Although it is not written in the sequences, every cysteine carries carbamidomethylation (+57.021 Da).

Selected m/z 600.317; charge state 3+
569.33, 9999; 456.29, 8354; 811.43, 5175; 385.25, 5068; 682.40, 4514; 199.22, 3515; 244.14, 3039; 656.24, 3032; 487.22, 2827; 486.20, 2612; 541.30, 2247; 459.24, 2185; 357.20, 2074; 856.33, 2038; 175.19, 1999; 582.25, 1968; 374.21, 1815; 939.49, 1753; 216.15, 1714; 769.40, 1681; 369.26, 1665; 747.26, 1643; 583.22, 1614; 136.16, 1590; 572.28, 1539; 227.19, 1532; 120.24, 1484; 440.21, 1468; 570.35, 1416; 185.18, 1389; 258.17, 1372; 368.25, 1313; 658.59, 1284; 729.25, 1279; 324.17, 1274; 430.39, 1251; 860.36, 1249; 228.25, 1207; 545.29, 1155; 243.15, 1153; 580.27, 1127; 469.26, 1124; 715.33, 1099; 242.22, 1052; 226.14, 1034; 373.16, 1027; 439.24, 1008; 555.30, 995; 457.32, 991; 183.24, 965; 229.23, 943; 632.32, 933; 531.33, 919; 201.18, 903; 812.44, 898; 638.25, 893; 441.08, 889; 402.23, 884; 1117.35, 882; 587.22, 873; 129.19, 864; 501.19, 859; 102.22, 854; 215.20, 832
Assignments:
| m/z | ion |
|---|---|
| 175.19 | y1 +R |
| 385.25 | y3 +PI |
| 456.29 | y4 +A |
| 569.33 | y5 +I |
| 682.40 | y6 +L |
| 811.43 | y7 +E |
| 939.49 | y8 +Q |
| 244.14 | b2 +NE |
| 357.20 | b3 +L |
| 486.20 | b4 +E |
| 587.22 | b5 +T |
| 747.26 | b6 +C |
| 860.36 | b7 +L |
| 368.25 | y3-NH3 |
| 439.24 | y4-NH3 |
| 729.25 | b6-H2O |
| 216.15 | a2 |
| 457.32 | y4 isotope |
| 570.35 | y5 isotope |
| 812.44 | y7 isotope |
Likeliest peptide: NELETCLQELIAPIR
Confidence: 0.99
Modified residues: only the fixed ones
Chemical formula: C77H131N21O26S
Calculated monoisotopic mass: 1797.9295 Da
Bonds covered: 12 of 14
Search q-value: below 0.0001

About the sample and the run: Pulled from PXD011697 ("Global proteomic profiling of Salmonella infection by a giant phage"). Organism(s): Salmonella phage SPN3US. The sample: material: cells; medium: M9CA medium with glucose. Proteins were digested with trypsin. Mass spectrometer: Orbitrap Fusion Lumos. Expect fragment mass errors of up to 0.5 m/z.